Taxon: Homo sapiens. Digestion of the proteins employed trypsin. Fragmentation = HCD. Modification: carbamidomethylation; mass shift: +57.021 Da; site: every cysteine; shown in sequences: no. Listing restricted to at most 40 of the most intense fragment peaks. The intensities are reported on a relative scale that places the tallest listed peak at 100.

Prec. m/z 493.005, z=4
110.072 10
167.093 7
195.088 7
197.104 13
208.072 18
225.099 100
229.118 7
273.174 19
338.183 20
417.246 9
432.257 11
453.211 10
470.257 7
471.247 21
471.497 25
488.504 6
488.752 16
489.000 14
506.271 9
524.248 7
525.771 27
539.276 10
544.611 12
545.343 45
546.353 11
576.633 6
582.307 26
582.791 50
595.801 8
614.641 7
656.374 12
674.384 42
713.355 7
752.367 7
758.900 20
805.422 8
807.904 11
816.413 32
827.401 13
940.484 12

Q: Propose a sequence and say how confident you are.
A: SHIDALREQNMELREK 99%

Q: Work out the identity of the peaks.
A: imm H 110.07; a(2) 197.10; b(2) 225.10; ID internal 229.12; y(4)^2 273.17; b(3) 338.18; y(3) 432.26; b(4) 453.21; y(15)^4 471.25; y(15)^4+i 471.50; prec-H2O^4 488.50; prec-NH3^4 488.75; prec-NH3^4+i 489.00; y(12)^3 506.27; b(5) 524.25; b(9)^2 525.77; y(13)^3 544.61; y(4) 545.34; y(14)^3 582.31; b(10)^2 582.79; y(5)-H2O 656.37; y(5) 674.38; y(12)^2 758.90; y(6) 805.42; y(13)-NH3^2 807.90; y(13)^2 816.41